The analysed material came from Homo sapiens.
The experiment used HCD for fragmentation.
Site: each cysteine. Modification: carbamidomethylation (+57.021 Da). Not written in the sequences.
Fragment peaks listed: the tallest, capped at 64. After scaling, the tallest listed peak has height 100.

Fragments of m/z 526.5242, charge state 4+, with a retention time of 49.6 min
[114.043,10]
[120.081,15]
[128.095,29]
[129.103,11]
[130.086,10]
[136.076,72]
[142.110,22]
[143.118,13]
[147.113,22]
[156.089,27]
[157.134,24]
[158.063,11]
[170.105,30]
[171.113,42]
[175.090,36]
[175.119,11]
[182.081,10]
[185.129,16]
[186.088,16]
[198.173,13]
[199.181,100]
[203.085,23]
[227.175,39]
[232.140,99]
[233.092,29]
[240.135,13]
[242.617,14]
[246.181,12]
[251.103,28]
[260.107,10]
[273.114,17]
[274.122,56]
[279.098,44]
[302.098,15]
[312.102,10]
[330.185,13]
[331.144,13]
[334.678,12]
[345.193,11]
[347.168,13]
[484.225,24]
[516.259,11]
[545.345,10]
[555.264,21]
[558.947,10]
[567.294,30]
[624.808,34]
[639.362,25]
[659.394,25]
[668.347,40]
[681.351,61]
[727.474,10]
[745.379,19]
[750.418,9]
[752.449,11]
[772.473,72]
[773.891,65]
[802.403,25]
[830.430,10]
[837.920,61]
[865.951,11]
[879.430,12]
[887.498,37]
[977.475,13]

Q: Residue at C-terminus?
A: Arginine (R).

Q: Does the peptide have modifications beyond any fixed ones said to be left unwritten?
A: No, none to report.

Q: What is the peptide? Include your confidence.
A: LCVALGQLDRPPDLAHDGR (confident)

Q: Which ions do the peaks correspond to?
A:
175.119 y1
232.140 y2
347.168 y3
484.225 y4
242.617 y4++
555.264 y5
668.347 y6
334.678 y6++
977.475 y9
567.294 y10++
624.808 y11++
681.351 y12++
745.379 y13++
773.891 y14++
516.259 y14+++
830.430 y15++
865.951 y16++
274.122 b2
345.193 a3
331.144 CVA internal

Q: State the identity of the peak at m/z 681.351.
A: The signal at m/z 681.351 corresponds to y12++, namely the last 12 residues (LDRPPDLAHDGR), charge 2+.

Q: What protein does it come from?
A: Polyamine deacetylase HDAC10 (HDAC10, Q969S8), residues 507 to 525.

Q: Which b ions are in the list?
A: b2.

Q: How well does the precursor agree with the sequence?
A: The error is -0.7 ppm relative to the theoretical m/z of 526.5246.